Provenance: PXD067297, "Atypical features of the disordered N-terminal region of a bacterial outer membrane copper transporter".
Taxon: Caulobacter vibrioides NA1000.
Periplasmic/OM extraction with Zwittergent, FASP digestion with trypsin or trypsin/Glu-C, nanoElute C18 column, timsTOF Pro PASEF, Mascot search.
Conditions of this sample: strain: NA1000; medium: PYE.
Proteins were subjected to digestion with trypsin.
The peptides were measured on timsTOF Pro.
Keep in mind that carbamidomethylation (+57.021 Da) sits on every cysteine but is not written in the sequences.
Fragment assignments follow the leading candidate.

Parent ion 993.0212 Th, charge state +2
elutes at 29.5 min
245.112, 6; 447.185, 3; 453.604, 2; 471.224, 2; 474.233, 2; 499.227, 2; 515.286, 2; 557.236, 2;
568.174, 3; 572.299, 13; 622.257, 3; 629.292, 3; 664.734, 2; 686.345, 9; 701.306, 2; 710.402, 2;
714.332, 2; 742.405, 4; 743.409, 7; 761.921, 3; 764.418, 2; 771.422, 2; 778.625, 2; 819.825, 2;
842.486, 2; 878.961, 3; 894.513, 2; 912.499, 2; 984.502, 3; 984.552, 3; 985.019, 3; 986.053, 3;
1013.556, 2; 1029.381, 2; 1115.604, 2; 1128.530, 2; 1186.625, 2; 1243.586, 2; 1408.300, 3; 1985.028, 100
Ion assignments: p at 1985.028, y6 at 572.299, b7 at 686.345, y8 at 742.405, y17-H2O++ at 761.921, p-NH3++ at 984.502, y5 at 515.286, y10 at 912.499, y10-H2O at 894.513, y11 at 1013.556
Leading candidate: QTTNAGLGQTTAVGIGGDPVK (80%) or other (20%)